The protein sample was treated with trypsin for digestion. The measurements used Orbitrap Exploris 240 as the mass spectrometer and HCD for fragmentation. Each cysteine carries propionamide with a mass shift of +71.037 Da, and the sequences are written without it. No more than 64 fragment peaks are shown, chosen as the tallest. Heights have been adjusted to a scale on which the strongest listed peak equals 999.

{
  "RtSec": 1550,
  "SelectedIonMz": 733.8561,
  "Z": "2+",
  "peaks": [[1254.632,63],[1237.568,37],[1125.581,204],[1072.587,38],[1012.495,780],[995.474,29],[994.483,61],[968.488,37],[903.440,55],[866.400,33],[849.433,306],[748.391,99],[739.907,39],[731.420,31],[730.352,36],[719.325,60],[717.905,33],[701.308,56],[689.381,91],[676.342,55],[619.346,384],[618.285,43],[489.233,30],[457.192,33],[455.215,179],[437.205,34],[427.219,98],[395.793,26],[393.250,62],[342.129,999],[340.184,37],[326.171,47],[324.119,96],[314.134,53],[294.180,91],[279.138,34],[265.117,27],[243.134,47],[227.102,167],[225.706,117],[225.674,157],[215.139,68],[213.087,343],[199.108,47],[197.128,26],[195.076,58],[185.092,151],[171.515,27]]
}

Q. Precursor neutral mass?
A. 1465.698 Da. Working: subtract the proton mass 1.00728 from the m/z, then multiply by 2.

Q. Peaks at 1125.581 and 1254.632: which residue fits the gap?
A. The separation is 129.051, consistent with glutamate (E) at residue mass 129.043.

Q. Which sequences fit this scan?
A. DPEIYTEPEVFK - 99%

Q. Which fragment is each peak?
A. {"y2": 294.180, "y3": 393.250, "y5": 619.346, "y6": 748.391, "y7": 849.433, "y8": 1012.495, "y9": 1125.581, "y10": 1254.632, "y11(2+)": 676.342, "b2": 213.087, "b3": 342.129, "b4": 455.215, "b5": 618.285, "b6": 719.325, "y8-18": 994.483, "y8-17": 995.474, "b2-18": 195.076, "b3-18": 324.119, "b4-18": 437.205, "b6-18": 701.308, "a2": 185.092, "a3": 314.134, "a4": 427.219, "int. PE-28": 199.108, "int. EI-28": 215.139, "int. PE": 227.102, "int. EI": 243.134, "int. YT": 265.117, "int. PEV": 326.171, "int. TEPE": 457.192}

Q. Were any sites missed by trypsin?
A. No, none.